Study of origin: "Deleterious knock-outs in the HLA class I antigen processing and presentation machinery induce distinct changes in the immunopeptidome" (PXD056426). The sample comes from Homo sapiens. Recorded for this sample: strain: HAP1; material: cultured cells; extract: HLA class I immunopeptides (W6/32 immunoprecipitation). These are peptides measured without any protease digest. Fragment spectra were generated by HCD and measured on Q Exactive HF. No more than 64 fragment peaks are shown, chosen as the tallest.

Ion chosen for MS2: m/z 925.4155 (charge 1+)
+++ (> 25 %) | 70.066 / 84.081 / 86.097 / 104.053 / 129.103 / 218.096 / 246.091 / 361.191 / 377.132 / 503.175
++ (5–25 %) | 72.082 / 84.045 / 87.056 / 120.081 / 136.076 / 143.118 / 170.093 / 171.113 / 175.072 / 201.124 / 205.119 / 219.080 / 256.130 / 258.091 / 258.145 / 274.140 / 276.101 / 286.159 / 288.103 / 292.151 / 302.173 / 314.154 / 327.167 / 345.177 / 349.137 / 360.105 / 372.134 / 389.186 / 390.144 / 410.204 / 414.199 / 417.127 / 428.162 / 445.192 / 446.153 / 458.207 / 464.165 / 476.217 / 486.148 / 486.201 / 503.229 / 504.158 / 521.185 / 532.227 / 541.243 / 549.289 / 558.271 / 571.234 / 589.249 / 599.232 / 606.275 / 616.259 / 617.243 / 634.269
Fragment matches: 246.09 b2+; 377.13 b3+; 218.10 a2+; 86.10 imm L/I; 104.05 imm M; 503.18 b5-H2O+; 258.15 int(SGI); 292.15 y3+; 521.19 b5+; 276.10 int(MSG); 606.28 a6+; 504.16 b5-NH3+; 345.18 int(SGIS); 389.19 int(MSGI); 175.07 int(SS); 634.27 b6+; 219.08 int(MS); 205.12 y2+; 464.17 b4+; 617.24 b6-NH3+; 72.08 imm V; 258.09 int(MSG-H2O); 616.26 b6-H2O+; 143.12 int(GI-CO); 201.12 int(IS); 549.29 y6+; 87.06 a1+; 349.14 a3+; 274.14 y3-H2O+; 446.15 b4-H2O+; 171.11 int(GI)
Peptide call: NMMSGISSV
Confidence: 99%
Elemental formula: C36H64N10O14S2 | Theoretical neutral mass: 924.4045 Da | Explained intensity: 60% | Cleavages seen: 6 of 8 | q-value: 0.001 | Protein's organism: Homo sapiens | Order not fixed by the main ion series: N1-M2, S8-V9